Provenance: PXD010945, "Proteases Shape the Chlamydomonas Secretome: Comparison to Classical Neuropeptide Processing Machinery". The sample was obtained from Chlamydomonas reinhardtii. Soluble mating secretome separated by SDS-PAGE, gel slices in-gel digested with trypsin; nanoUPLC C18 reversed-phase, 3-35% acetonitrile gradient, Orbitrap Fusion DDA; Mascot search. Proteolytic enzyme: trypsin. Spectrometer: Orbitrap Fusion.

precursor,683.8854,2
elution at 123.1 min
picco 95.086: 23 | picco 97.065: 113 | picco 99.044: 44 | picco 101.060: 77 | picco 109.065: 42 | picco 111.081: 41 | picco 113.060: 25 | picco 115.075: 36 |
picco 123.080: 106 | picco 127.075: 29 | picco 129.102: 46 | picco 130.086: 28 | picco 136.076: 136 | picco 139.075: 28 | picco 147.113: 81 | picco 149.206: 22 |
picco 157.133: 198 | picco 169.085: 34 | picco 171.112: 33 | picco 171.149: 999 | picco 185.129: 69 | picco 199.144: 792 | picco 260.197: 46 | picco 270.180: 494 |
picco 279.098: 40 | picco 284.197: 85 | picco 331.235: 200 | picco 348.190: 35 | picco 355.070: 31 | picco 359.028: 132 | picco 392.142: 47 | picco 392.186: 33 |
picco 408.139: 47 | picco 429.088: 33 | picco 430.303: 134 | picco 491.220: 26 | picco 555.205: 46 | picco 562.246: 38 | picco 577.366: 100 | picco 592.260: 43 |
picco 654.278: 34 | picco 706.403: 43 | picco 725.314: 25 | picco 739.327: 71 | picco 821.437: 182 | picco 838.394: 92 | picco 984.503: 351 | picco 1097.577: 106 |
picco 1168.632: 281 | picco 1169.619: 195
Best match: VVALYDEFVALK
P(correct): 0.99
PTMs: none
Molecular formula: C66H103N13O18
Calculated monoisotopic mass: 1365.7544 Da
Precursor mass error: +1.3 ppm
Backbone bonds with an ion: 10 of 11
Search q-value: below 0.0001
Source protein: serine--tRNA ligase (CHLRE_02g082877v5, A0A2K3E0P9)
Residues: 18-29
Taxon: Chlamydomonas reinhardtii
Observed mass: 1365.756 Da
Annotated peaks: [(147.113, "y1+"), (260.197, "y2+"), (331.235, "y3+"), (430.303, "y4+"), (577.366, "y5+"), (706.403, "y6+"), (821.437, "y7+"), (984.503, "y8+"), (1097.577, "y9+"), (1168.632, "y10+"), (199.144, "b2+"), (270.180, "b3+"), (129.102, "y1-H2O+"), (130.086, "y1-NH3+"), (171.149, "a2+"), (157.133, "internal AL-CO"), (171.112, "internal VA"), (185.129, "internal AL"), (279.098, "internal YD"), (284.197, "internal VAL"), (348.190, "internal ALY"), (392.142, "internal DEF"), (408.139, "internal YDE"), (555.205, "internal YDEF"), (136.076, "imm. Y")]